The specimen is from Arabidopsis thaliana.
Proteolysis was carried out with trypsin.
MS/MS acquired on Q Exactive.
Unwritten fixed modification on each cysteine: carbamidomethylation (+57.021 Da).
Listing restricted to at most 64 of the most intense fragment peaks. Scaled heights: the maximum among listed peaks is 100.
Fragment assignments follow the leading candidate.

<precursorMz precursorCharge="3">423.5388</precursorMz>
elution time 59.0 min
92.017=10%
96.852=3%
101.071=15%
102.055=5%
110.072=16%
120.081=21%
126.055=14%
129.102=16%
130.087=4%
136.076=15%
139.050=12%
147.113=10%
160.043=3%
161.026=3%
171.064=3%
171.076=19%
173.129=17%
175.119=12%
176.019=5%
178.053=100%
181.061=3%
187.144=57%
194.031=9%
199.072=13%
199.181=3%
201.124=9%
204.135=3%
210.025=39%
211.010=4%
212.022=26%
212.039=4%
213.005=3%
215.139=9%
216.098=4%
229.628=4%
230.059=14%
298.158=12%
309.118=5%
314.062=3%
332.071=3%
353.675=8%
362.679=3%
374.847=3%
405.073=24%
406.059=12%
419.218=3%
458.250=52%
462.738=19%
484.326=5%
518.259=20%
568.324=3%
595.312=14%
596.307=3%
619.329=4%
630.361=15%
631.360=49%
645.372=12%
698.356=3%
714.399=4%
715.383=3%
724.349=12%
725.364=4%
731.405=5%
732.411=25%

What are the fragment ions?
imm Q = 101.071, a1 = 102.055, imm H = 110.072, y1 = 175.119, b2-H2O = 199.072, y3(2+) = 229.628, y4(2+) = 298.158, y5-H2O(2+) = 353.675, y5(2+) = 362.679, y6(2+) = 419.218, y3 = 458.250, y7(2+) = 462.738, y4 = 595.312, y5 = 724.349

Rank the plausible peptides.
ESQSIEHPWR
Certainty: secure, 99%